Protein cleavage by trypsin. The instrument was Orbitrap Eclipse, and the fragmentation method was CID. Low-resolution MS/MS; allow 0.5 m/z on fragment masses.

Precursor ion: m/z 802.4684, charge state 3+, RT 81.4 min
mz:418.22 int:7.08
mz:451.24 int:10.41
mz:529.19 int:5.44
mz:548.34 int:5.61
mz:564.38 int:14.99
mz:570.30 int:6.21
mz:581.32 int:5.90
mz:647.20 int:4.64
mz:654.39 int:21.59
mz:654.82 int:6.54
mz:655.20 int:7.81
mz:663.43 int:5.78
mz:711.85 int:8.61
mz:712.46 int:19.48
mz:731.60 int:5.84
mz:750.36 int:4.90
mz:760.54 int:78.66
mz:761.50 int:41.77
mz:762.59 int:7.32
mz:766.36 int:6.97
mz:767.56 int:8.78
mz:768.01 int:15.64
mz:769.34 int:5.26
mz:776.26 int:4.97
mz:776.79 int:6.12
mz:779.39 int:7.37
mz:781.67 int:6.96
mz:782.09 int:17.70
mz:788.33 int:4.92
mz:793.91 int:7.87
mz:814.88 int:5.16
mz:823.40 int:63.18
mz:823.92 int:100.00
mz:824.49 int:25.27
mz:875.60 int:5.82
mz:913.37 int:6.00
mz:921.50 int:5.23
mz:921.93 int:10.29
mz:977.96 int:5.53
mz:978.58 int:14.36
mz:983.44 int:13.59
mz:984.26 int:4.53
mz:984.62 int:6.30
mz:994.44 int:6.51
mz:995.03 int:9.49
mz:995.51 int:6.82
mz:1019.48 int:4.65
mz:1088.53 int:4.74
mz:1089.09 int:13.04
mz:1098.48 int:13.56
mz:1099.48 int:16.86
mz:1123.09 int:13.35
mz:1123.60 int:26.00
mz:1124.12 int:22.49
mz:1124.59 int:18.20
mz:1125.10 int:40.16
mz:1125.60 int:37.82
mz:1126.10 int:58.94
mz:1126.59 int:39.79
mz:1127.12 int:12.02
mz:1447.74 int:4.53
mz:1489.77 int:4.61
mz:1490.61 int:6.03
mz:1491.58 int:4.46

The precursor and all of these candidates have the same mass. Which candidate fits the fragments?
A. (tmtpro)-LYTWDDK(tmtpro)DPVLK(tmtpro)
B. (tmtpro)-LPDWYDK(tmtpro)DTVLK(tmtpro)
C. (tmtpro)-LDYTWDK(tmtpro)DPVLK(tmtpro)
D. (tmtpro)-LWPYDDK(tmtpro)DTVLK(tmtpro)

(tmtpro)-LYTWDDK(tmtpro)DPVLK(tmtpro), labeled A. Matched ions (b and y): 18 for A, 7 for B, 15 for C and 7 for D.

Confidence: almost certain, 99%
Matched peaks: 418.22 -> b1, 451.24 -> y1, 564.38 -> y2, 581.32 -> b2, 654.39 -> a3 or y6²⁺, 663.43 -> y3, 711.85 -> y7²⁺, 760.54 -> y4, 761.50 -> y4 13C, 769.34 -> y8²⁺, 823.92 -> b8²⁺, 875.60 -> y5, 921.93 -> b10²⁺, 977.96 -> b11²⁺, 983.44 -> b5, 984.26 -> b5 13C, 995.03 -> y11²⁺, 1098.48 -> b6